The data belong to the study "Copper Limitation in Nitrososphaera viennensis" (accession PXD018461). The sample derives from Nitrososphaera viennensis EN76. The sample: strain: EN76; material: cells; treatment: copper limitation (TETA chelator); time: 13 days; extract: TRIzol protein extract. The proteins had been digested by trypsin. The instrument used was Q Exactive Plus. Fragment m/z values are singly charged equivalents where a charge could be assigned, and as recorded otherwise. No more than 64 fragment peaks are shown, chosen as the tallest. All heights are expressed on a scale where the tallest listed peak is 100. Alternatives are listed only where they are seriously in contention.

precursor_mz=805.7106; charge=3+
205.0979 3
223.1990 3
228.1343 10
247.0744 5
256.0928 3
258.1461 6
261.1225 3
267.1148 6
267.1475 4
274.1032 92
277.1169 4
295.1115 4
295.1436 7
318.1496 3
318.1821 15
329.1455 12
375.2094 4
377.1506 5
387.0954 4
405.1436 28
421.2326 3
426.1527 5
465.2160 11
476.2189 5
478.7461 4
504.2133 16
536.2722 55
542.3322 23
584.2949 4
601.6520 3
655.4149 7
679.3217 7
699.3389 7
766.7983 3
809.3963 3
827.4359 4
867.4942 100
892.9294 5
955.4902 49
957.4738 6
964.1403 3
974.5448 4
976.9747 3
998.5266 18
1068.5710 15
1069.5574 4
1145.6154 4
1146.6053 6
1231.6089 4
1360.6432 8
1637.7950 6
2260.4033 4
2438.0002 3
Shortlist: {"TGDMVQFFEEYLGAKYPYEK": 0.90}
Elemental formula: C113H159N23O34S | Monoisotopic mass: 2414.1141 Da | Mass error: -1.7 ppm | Explained intensity: 51% | Cleavages seen: 8 of 19 | Protein: Putative membrane alanyl aminopeptidase (NVIE_018390, A0A060HHL3) | Order taken from the database: T1-D3, Q6-Y11, G13-A14, P17-K20
Marked peaks: 228.13 int VQ; 247.07 int DM; 256.09 b3-H2O; 258.15 y2-H2O; 261.12 int YP; 267.15 int FF-CO; 274.10 b3; 277.12 int FE; 295.14 int FF; 377.15 a4; 405.14 b4; 476.22 a5; 504.21 b5; 536.27 y4; 699.34 y5; 827.44 y6; 955.49 y8; 1068.57 y9